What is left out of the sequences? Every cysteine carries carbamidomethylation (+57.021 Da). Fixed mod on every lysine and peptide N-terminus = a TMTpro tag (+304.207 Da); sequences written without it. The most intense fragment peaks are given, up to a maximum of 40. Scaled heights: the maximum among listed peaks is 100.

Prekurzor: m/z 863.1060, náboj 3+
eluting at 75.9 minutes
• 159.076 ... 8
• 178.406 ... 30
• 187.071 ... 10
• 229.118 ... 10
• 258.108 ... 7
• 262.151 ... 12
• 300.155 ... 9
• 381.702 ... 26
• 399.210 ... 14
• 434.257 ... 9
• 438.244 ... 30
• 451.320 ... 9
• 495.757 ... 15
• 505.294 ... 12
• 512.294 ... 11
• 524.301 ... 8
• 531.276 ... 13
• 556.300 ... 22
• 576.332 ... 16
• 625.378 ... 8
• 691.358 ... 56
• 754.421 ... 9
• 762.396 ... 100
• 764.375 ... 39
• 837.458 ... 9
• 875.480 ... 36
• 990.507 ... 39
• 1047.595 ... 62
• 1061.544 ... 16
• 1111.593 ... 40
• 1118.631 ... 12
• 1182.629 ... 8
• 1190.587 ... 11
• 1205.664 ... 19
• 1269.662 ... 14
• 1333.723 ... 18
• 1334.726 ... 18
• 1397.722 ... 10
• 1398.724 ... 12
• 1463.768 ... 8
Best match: EAADAIDAEGASAPLM(+15.99)ELLHSR
Probability correct: 99%
Elemental formula: C103[13C]7H180N28[15N]2O39S; Monoisotopic mass: 2586.2920 Da; Mass error: +1.6 ppm; Intensity explained: 79%; Backbone bonds with an ion: 17 of 21; Organism: Homo sapiens; Observed mass: 2586.296 Da; Order not shown by the fragments: G10-A11, P14-M16, S21-R22
Peak identities:
y2 262.151
y3 399.210
y4 512.294
y5 625.378
y6 754.421
y9 1111.593
y9 2+ 556.300
y10 1182.629
y11 1269.662
y13 1397.722
b1 434.257
b2 505.294
b3 576.332
b4 691.358
b5 762.396
b6 875.480
b7 990.507
b8 1061.544
b9 1190.587
y7-CH4SO 837.458
y9-CH4SO 1047.595
y9-CH4SO 2+ 524.301
y10-CH4SO 1118.631
y11-CH4SO 1205.664
y13-CH4SO 1333.723
internal AS 159.076
internal AD 187.071
internal ID 229.118
internal AAD 258.108
internal DAI 300.155
y13-CH4SO M+1 1334.726
y13 M+1 1398.724

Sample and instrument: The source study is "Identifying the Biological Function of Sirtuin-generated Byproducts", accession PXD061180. The biological material was derived from Homo sapiens. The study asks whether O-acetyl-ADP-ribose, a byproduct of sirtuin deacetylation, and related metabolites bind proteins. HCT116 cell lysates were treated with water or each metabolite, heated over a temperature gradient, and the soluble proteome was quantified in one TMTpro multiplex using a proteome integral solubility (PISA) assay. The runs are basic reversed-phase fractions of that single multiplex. Experimental condition: strain: HCT116; material: cell lysate; extract: soluble fraction after 48-58 °C heat gradient; multiplexed treatments: water control, O-acetyl-ADP-ribose, ADP-ribose, nicotinamide, NAD, AMP (1 mM each). Digestion enzyme: trypsin. For these measurements the instrument was Orbitrap Fusion Lumos and fragmentation was done by HCD.